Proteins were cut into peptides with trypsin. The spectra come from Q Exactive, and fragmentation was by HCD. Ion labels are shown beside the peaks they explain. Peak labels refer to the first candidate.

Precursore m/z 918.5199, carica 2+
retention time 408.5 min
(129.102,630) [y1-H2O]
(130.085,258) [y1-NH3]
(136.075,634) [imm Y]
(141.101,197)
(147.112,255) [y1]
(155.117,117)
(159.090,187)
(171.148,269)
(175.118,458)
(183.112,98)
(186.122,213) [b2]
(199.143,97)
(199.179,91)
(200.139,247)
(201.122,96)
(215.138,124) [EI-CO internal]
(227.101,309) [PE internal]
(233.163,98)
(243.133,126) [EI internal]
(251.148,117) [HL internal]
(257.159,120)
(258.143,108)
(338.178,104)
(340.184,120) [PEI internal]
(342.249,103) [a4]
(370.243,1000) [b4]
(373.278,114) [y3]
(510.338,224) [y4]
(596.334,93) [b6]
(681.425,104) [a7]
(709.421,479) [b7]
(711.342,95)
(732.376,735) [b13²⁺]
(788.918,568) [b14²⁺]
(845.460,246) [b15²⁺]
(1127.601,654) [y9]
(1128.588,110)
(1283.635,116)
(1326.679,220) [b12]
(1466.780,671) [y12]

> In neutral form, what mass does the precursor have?
1835.025 Da = 2 × (m/z − 1.00728).

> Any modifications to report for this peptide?
Modifications to report: none.

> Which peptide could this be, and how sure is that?
1) KGLAPEIPEDLYHLIK [almost certain, 99%]

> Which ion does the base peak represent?
At m/z 370.243 the ion is b4, which denotes the first 4 residues (KGLA), charge 1+.

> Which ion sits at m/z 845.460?
m/z 845.460 is labelled b15²⁺, which refers to the first 15 residues (KGLAPEIPEDLYHLI), charge 2+.

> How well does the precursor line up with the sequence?
The m/z calculates to 918.5169, so the error is +3.2 ppm.

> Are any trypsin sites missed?
Missed after K1; count 1.